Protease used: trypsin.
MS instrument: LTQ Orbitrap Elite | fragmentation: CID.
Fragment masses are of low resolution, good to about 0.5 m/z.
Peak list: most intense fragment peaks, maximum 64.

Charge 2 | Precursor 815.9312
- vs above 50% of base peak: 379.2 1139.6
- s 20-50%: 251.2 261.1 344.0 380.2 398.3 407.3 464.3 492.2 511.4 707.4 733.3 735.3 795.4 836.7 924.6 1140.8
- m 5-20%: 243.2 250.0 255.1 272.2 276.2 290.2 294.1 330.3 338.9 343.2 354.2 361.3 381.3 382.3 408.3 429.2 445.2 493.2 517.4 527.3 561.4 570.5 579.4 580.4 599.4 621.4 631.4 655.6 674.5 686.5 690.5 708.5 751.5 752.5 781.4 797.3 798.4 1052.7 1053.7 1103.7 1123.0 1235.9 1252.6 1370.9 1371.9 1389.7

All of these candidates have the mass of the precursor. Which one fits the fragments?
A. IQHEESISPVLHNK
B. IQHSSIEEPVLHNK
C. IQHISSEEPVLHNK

The answer is C, IQHISSEEPVLHNK. Totals of matched b and y ions: 9 for A, 11 for B and 16 for C.

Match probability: 99%
Ion assignments: 243.2 y2-H2O; 261.1 y2; 361.3 b3-H2O; 379.2 b3; 398.3 y3; 464.3 a4; 492.2 b4; 511.4 y4; 561.4 b5-H2O; 570.5 y10++; 579.4 b5; 707.4 y6; 708.5 y6 M+1; 795.4 b7; 836.7 y7; 924.6 b8; 1052.7 y9; 1053.7 y9 M+1; 1139.6 y10; 1140.8 y10 M+1; 1252.6 y11; 1370.9 b12; 1389.7 y12